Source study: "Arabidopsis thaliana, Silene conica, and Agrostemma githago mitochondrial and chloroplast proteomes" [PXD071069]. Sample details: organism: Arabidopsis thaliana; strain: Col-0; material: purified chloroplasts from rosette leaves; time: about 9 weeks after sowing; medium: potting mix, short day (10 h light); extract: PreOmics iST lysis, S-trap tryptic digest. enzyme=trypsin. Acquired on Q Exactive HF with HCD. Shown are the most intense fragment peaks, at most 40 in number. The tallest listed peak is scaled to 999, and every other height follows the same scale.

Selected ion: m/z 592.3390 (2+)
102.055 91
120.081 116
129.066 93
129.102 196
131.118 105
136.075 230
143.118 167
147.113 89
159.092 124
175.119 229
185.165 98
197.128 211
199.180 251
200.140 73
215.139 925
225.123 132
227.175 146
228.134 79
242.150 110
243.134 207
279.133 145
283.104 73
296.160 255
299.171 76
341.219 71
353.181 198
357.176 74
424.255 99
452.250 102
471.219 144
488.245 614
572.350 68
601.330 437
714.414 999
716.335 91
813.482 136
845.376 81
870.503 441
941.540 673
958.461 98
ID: EIAGVIIPSER (confidence 99%)
PTMs: none | Elemental formula: C52H90N14O17 | Monoisotopic mass: 1182.6608 Da | Share of listed intensity explained: 74% | Bond coverage: 7 of 10 | Protein match: Ribosomal RNA small subunit methyltransferase G (At2g45990, A0A178W200) | Precursor neutral mass: 1182.663 Da | Order taken from the database: E1-I2, P8-E10
Matched peaks:
175.119  y1
488.245  y4
601.330  y5
714.414  y6
813.482  y7
870.503  y8
941.540  y9
243.134  b2
471.219  y4-NH3
225.123  b2-H2O
296.160  b3-H2O
353.181  b4-H2O
452.250  b5-H2O
102.055  a1
215.139  a2
129.066  AG internal
199.180  II-CO internal
227.175  II internal
228.134  AGV internal
242.150  IAG internal
341.219  IAGV internal